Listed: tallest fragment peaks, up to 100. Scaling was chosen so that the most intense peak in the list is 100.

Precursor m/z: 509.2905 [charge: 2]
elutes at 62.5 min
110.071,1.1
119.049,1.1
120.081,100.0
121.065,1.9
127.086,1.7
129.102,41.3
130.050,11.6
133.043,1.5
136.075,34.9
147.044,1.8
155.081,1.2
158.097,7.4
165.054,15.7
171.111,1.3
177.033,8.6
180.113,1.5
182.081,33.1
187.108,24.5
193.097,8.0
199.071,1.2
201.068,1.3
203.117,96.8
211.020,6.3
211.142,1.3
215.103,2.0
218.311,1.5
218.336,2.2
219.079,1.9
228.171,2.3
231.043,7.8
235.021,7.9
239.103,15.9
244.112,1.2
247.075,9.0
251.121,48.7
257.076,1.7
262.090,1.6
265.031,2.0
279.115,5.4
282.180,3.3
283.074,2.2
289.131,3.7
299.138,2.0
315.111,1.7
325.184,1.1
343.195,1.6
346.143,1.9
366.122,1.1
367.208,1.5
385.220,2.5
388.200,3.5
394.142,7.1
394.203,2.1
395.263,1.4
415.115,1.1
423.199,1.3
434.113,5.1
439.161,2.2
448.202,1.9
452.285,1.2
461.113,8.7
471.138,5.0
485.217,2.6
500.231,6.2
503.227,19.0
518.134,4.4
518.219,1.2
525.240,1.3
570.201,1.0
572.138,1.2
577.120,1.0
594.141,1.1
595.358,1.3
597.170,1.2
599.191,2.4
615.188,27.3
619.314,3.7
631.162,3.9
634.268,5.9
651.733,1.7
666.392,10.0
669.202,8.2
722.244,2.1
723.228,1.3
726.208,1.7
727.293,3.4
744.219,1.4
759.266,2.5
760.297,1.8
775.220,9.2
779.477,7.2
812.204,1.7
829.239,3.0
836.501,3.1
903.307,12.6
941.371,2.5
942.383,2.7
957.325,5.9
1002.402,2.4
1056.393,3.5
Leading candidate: KQQPLALGY
How sure: 0.90
Next best: none
PTMs: none
Molecular formula: C47H76N12O13
Calculated mass: 1016.5655 Da
Precursor error: +0.9 ppm
Matched intensity: 15%
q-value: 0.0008
From protein: Mediator of RNA polymerase II transcription subunit 13-like (MED13L, Q71F56)
Species: Homo sapiens
Neutral mass: 1016.566 Da
Explained peaks:
ion	m/z
imm Y	136.075
y1	182.081
y2	239.103
b6-17^2	325.184
b3-18	367.208
b3	385.220
b5	595.358
b6	666.392
b7	779.477
b8	836.501

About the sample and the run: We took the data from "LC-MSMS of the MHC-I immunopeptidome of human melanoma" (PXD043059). Sample source (organism): Homo sapiens. Conditions of this sample: extract: MHC class I immunoprecipitated peptides. Data were acquired on peptides that had not been treated with a protease. Instrument: orbitrap.